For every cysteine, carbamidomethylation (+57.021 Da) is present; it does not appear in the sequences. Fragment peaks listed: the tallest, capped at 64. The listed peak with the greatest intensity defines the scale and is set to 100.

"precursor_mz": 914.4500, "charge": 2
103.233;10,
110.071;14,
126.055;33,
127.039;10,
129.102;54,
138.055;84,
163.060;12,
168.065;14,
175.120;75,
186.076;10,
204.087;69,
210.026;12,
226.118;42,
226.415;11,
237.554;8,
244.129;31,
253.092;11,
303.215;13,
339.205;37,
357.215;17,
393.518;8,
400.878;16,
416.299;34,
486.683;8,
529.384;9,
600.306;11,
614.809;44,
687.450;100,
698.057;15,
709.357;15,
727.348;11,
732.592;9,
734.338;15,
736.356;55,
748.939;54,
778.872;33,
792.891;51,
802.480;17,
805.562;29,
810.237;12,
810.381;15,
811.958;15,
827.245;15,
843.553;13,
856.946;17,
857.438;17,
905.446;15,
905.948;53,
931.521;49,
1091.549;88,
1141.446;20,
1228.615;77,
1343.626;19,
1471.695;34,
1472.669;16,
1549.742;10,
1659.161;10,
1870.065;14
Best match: DKLGADHCEDSAILKR
Est. probability: 90%
PTMs: only the fixed ones; Elemental formula: C75H126N24O27S; Monoisotopic mass: 1826.8945 Da; Precursor error: -4.9 ppm; Matched intensity: 59%; Taxon: Homo sapiens; Precursor neutral mass: 1826.885 Da; Residues whose order the peaks leave open: G4-A5, S11-A12
Peak assignments: 110.071 (imm(H)), 175.120 (y1), 226.118 (b2-H2O), 244.129 (b2), 253.092 (DH internal), 303.215 (y2), 339.205 (b3-H2O), 357.215 (b3), 416.299 (y3), 529.384 (y4), 600.306 (b6), 614.809 (y10++), 687.450 (y6), 727.348 (y13-H2O++), 736.356 (y13++), 792.891 (y14++), 802.480 (y7), 856.946 (y15++), 905.446 (p-H2O++), 905.948 (p-NH3++), 931.521 (y8), 1091.549 (y9), 1141.446 (b10), 1228.615 (y10), 1343.626 (y11), 1471.695 (y13)

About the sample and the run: The origin of the sample is Homo sapiens. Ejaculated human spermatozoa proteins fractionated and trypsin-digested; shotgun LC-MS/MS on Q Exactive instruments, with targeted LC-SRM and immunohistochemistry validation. Sample conditions: material: ejaculated spermatozoa. Cleaved with trypsin. Fragmentation technique: HCD.